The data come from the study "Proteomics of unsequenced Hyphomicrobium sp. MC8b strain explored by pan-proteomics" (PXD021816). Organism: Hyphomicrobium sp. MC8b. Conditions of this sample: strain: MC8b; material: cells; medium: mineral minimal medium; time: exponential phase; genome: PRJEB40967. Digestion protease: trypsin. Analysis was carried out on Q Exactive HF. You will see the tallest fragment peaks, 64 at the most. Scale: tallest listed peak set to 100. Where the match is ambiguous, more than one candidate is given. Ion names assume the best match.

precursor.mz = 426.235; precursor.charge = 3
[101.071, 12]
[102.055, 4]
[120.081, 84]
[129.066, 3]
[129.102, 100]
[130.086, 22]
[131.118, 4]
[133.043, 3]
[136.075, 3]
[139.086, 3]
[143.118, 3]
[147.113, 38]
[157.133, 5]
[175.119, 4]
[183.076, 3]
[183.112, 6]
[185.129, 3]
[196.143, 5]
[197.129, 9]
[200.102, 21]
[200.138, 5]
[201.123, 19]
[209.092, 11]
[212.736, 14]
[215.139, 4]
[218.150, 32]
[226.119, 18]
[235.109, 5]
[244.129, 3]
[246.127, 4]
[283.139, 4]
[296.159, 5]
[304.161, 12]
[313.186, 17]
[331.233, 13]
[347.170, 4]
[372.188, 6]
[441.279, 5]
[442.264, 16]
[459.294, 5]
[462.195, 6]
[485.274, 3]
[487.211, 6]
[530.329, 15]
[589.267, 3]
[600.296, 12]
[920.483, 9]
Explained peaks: 101.07 immonium Q, 120.08 immonium F, 129.07 internal GA, 129.10 y1-H2O, 130.09 y1-NH3, 147.11 y1, 157.13 internal LA-CO, 185.13 internal LA, 200.10 internal AQ, 200.14 y2-H2O, 201.12 a2, 218.15 y2, 244.13 internal DK, 313.19 internal AQL, 331.23 y3, 347.17 internal FAQ, 372.19 internal DKGA, 441.28 y4-H2O, 442.26 y4-NH3, 459.29 y4, 462.20 internal DFAQ, 485.27 b5, 530.33 y5, 600.30 b6, 920.48 y9
Best match: LDKGADFAQLAK - 99%
Calculated monoisotopic mass: 1275.6823 Da
Explained intensity: 77%
Protein match: Parvulin-like PPIase (HYPDE_39098, N0B7A6)
Residues: 201-212